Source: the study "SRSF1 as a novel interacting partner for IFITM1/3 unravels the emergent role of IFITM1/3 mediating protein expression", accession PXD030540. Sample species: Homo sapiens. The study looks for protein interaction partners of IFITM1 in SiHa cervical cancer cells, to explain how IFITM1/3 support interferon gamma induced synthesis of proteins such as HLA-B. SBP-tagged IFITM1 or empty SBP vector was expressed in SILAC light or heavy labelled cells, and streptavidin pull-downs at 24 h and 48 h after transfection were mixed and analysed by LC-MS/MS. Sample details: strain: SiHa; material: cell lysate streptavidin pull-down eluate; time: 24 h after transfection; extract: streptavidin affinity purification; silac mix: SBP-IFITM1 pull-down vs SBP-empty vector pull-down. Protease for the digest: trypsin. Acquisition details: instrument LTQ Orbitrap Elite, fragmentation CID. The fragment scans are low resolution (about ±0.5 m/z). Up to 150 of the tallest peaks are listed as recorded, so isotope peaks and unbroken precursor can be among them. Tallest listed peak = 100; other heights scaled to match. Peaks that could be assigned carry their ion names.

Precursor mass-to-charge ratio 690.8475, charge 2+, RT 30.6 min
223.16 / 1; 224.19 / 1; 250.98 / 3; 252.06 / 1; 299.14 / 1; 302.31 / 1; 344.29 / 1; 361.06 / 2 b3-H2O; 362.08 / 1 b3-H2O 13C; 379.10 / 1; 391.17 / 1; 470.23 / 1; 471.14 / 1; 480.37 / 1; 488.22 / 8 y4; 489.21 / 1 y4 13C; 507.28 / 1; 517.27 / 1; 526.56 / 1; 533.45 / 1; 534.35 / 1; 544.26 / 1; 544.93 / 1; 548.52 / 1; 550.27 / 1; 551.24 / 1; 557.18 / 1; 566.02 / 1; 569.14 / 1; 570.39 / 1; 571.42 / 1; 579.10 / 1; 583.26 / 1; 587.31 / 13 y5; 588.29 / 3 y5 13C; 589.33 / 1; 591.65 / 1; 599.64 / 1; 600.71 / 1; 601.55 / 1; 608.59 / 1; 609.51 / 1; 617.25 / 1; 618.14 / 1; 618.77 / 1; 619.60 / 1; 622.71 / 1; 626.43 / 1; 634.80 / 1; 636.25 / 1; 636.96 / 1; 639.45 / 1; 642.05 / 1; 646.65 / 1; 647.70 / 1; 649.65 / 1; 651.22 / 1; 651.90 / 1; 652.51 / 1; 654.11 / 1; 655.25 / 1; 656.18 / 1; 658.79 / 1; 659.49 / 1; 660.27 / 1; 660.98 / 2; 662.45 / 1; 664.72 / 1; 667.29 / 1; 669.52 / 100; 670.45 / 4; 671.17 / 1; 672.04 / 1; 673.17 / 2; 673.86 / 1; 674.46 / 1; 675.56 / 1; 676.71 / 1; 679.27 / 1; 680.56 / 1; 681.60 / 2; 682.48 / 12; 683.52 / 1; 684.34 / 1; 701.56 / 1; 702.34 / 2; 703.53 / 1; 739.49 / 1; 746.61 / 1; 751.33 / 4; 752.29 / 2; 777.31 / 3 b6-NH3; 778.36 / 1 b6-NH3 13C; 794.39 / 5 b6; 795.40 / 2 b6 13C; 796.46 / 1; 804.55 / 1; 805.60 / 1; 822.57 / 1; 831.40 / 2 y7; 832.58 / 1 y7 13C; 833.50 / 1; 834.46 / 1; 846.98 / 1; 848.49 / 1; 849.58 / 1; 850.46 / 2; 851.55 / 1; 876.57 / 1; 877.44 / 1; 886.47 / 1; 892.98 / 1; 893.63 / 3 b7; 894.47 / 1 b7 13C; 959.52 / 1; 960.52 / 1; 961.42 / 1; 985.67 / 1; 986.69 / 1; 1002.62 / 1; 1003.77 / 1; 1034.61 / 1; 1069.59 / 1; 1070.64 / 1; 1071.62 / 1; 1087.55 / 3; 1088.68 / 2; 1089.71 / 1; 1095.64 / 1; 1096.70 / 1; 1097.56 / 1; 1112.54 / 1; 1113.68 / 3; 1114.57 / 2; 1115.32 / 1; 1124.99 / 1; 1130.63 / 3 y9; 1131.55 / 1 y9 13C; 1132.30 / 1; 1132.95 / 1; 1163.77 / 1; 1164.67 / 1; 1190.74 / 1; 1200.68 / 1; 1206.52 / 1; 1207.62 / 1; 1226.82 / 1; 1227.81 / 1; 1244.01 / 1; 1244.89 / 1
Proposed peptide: HIQK[+43.0058]EDVPSER
Posterior probability: 90%
Molecular formula: C57H93N19O21
Monoisotopic mass: 1379.6793 Da
Error: +0.8 ppm
Matched intensity: 20%
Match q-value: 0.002
Protein match: Alpha-S1-casein (CSN1S1, P02662)
Location: 95-105
Residues the ladder does not order: H1-I2, Q3-K4, E5-D6, P8-R11